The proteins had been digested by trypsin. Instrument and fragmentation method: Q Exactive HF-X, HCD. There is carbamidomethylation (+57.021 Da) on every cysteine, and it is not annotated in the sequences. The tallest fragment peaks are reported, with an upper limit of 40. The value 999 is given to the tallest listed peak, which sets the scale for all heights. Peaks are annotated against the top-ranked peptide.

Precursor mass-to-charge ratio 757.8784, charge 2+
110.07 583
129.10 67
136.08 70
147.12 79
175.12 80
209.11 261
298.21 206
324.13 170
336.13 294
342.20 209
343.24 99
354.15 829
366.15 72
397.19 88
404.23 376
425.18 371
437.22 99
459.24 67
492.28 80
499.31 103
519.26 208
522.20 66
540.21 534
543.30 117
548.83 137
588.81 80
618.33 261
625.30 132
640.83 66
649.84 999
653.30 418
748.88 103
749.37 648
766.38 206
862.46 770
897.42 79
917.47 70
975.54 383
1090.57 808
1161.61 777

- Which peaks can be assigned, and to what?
  175.12 y1, 404.23 y4, 519.26 y5, 618.33 y6, 749.37 y7, 862.46 y8, 975.54 y9, 1090.57 y10, 1161.61 y11, 649.84 y12++, 354.15 b3, 425.18 b4, 540.21 b5, 653.30 b6, 766.38 b7, 897.42 b8, 640.83 y12-H2O++, 336.13 b3-H2O, 522.20 b5-H2O, 397.19 a4, 625.30 a6, 748.88 p-H2O++, 209.11 int HA, 324.13 int HAD, 437.22 int HADI, 459.24 int LMVD, 110.07 immonium H

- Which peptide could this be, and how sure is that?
  SEHADILMVDTAGR (0.99)

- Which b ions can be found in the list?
  b3, b4, b5, b6, b7 and b8.

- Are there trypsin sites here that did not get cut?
  Zero missed sites.